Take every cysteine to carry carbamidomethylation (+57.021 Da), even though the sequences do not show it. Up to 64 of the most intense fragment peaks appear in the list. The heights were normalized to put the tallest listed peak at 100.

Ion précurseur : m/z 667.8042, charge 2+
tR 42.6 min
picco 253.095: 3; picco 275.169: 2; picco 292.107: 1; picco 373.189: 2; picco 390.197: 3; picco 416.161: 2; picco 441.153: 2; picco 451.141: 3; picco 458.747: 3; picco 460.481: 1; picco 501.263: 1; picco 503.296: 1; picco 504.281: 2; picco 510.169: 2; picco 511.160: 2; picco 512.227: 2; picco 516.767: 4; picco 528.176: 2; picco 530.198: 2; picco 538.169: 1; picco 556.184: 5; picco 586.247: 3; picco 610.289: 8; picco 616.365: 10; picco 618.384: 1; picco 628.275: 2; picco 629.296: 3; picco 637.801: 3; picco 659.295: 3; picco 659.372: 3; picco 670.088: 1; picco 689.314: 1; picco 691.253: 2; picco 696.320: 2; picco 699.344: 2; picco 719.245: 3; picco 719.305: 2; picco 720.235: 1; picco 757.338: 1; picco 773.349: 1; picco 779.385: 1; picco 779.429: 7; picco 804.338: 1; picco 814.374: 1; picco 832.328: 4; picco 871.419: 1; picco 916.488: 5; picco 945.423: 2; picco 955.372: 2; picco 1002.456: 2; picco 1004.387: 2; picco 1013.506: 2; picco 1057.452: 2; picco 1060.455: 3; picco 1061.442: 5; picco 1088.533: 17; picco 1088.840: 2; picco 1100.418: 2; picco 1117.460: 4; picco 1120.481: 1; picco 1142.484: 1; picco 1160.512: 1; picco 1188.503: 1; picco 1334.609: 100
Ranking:
* DMGDHYLLN[+0.9840]GAK (firm, 99%)
Molecular formula: C57H87N15O20S; Calculated mass: 1333.5973 Da; Precursor error: -2.5 ppm; Backbone bonds with an ion: 10 of 11; Neutral mass: 1333.594 Da
Fragment assignments: y3 275.169, y4 390.197, internal MGDH 441.153, y8(2+) 458.747, b5-H2O 538.169, b5 556.184, b11-NH3(2+) 586.247, y11(2+) 610.289, y6 616.365, prec-NH3(2+) 659.295, a6 691.253, b6 719.245, y7 779.429, a7 804.338, b7 832.328, y8 916.488, b8 945.423, y9-H2O 1013.506, b9 1060.455, y10 1088.533, b10-NH3 1100.418, b10 1117.460, b11 1188.503, prec 1334.609

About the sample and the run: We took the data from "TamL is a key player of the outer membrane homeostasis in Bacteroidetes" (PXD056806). Organism: Flavobacterium johnsoniae. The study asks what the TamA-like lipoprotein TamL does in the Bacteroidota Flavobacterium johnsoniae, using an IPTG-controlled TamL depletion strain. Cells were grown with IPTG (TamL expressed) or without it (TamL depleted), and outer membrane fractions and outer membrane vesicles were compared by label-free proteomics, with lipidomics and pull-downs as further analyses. Sample conditions: medium: CYE medium. Digestion enzyme: trypsin. The spectra were recorded on timsTOF Pro.